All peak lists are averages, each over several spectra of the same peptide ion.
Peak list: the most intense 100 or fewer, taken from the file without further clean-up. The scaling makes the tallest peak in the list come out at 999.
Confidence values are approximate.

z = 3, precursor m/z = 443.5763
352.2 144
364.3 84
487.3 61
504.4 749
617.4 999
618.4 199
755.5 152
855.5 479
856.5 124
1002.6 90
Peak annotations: y4-NH3 (487.3), y4 (504.4), y5 (617.4), y5 isotope (618.4), y7 (855.5), y7 isotope (856.5), y8 (1002.6)
Proposed peptide: LVNFTHLMPTR, strong, 90%
Mods: none | Matched intensity: 88% | Cleavages seen: 4 of 10 | Residues the ladder does not order: L1-N3, T5-H6, M8-R11

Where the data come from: Taxon: Zea mays. For these spectra the fragmentation method was HCD. Fragments were measured at unit resolution, so match them within 0.5 m/z.